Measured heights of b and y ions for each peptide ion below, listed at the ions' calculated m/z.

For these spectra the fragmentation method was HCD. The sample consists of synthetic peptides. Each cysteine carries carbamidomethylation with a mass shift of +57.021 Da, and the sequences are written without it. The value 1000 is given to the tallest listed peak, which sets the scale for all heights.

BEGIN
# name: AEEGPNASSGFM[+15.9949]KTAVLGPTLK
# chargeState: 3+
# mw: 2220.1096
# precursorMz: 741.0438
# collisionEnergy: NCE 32
#m/z	norm. int.	Annotation
147.113	169	y1
201.087	1000	b2
260.197	108	y2
330.130	96	b3
387.151	48	b4
458.297	169	y4
514.329	36	y10++
515.319	422	y5
587.847	48	y11++
598.247	24	b6
628.403	337	y6
669.284	36	b7
689.892	84	y13++
727.471	181	y7
733.408	181	y14++
776.924	410	y15++
798.508	217	y8
812.442	253	y16++
869.464	120	y17++
899.556	193	y9
917.990	289	y18++
946.501	385	y19++
981.467	24	b20++
1011.022	217	y20++
1027.651	84	y10
1174.686	36	y11
END

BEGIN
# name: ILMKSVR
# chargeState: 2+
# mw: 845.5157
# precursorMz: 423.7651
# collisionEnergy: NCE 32
#m/z	norm. int.	Annotation
175.119	130	y1
227.175	180	b2
245.161	30	y4++
274.187	20	y2
310.681	120	y5++
361.219	190	y3
367.223	240	y6++
489.314	420	y4
620.355	1000	y5
733.439	290	y6
END

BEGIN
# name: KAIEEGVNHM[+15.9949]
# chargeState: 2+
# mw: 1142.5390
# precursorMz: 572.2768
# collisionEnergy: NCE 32
#m/z	norm. int.	Annotation
166.053	512	y1
200.139	396	b2
303.112	838	y2
313.223	512	b3
417.155	442	y3
442.266	163	b4
489.754	558	b9++
571.309	349	b5
573.245	698	y5
702.288	605	y6
727.398	279	b7
831.330	1000	y7
841.441	977	b8
944.414	1000	y8
978.500	302	b9
1015.451	791	y9
END

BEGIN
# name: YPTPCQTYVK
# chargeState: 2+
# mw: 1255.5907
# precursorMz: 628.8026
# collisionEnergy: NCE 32
#m/z	norm. int.	Annotation
147.113	190	y1
246.181	100	y2
261.123	320	b2
362.171	170	b3
399.694	10	y6++
409.245	60	y3
448.221	590	y7++
498.745	110	y8++
510.292	70	y4
547.271	180	y9++
638.351	70	y5
747.313	20	b6
798.381	140	y6
848.361	70	b7
895.434	1000	y7
996.482	310	y8
1011.424	40	b8
1093.535	80	y9
1110.492	20	b9
END